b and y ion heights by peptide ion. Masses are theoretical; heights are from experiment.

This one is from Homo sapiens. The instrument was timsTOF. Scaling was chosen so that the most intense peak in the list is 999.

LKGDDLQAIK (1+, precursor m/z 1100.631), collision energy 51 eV
459.29	999	y4
572.38	639	y5
687.40	577	y6
770.40	752	b7
841.44	700	b8
859.45	618	y8
954.53	639	b9

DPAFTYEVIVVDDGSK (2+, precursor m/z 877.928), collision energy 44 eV
284.12	654	b3
431.19	999	b4
521.22	906	y5
532.24	691	b5
620.29	224	y6
695.30	681	b6
719.36	299	y7
931.51	868	y9
1060.55	579	y10
1223.62	131	y11
1234.64	719	b11
1324.66	420	y12

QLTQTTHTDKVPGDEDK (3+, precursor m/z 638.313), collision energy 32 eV
330.65	227	y6^2
343.20	153	b3
391.18	242	y3
506.21	259	y4
552.26	66	y10^2
563.23	285	y5
660.28	999	y6
671.32	490	y12^2
721.84	348	y13^2
759.35	271	y7
761.88	179	b14^2
785.87	282	y14^2
836.39	256	y15^2
887.45	181	y8
892.94	501	y16^2
911.46	155	b8
1002.47	176	y9
1103.52	115	y10

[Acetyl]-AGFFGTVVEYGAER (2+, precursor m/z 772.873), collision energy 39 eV
375.20	366	y3
432.22	382	y4
595.28	355	y5
722.35	109	b7
724.33	999	y6
821.42	109	b8
823.39	464	y7
922.46	169	y8
1023.51	317	y9
1080.53	207	y10
1227.60	240	y11
1374.67	355	y12

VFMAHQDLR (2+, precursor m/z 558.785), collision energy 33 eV
288.20	87	y2
449.22	191	b4
531.29	235	y4
586.28	608	b5
668.35	930	y5
714.34	321	b6
739.38	834	y6
829.37	513	b7
870.43	565	y7
1017.49	999	y8

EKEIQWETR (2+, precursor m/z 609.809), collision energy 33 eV
258.14	431	b2
276.17	515	y2
387.19	379	b3
405.21	689	y3
500.27	280	b4
591.29	462	y4
719.35	999	y5
814.41	515	b6
832.43	484	y6
943.45	159	b7
961.47	628	y7

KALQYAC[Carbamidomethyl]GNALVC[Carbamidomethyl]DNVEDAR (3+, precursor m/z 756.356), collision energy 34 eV
361.18	831	y3
441.28	548	b4
489.70	752	y8^2
490.23	742	y4
503.74	486	b9^2
539.26	804	b10^2
604.35	592	b5
645.34	999	b12^2
675.38	265	b6
703.34	919	y6
978.39	937	y8
1006.48	407	b9
1077.46	380	y9
1077.51	407	b10
1190.55	345	y10
1190.60	601	b11
1261.58	239	y11